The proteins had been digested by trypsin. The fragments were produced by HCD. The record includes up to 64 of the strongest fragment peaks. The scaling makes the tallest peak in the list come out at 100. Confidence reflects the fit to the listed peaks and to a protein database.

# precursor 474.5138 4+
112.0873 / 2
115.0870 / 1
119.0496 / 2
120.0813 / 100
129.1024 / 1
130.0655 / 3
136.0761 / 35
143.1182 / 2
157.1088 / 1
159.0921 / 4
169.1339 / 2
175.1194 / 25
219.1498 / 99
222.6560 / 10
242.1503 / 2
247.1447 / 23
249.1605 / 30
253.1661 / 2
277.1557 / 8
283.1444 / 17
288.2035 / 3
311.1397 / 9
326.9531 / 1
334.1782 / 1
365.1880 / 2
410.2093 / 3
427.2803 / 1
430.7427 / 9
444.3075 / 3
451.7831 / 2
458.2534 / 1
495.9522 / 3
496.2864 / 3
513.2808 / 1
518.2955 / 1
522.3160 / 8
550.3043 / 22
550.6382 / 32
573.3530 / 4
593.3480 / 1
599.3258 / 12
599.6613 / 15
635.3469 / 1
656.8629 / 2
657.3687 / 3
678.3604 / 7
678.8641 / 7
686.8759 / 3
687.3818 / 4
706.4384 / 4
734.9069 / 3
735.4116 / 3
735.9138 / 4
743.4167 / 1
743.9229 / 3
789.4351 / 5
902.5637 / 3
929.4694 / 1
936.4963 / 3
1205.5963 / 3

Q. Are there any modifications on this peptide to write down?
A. No modifications to list.

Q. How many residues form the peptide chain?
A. 15 residues.

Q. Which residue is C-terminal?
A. Arginine, written R.

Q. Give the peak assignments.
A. 175.12 -> y1 +R | 444.31 -> y3 +LR | 222.66 -> y3(2+) | 573.35 -> y4 +E | 430.74 -> y6(2+) +WT | 686.88 -> y11(2+) | 458.25 -> y11(3+) | 743.42 -> y12(2+) +I | 495.95 -> y12(3+) | 550.30 -> y13(3+) +Y | 599.33 -> y14(3+) +F | 247.14 -> b2 +VF | 410.21 -> b3 +Y | 157.11 -> y1-H2O | 427.28 -> y3-NH3 | 657.37 -> y5-NH3 | 678.36 -> y11-NH3(2+) | 734.91 -> y12-NH3(2+) | 219.15 -> a2 | 249.16 -> internal-YI-CO | 277.16 -> internal-YI | 283.14 -> internal-FY-CO | 311.14 -> internal-FY | 334.18 -> internal-YIG | 112.09 -> R-NH3 immonium | 120.08 -> F immonium | 136.08 -> Y immonium | 159.09 -> W immonium | 496.29 -> y12(3+) 13C | 550.64 -> y13(3+) 13C | 599.66 -> y14(3+) 13C | 678.86 -> y11-NH3(2+) 13C | 687.38 -> y11(2+) 13C | 735.41 -> y12-NH3(2+) 13C | 735.91 -> y12-NH3(2+) 13C2

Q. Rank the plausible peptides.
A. {"VFYIGLRGEWTELRR": "high, 99%"}

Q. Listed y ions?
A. y1, y3, y4, y6, y11, y12, y13 and y14.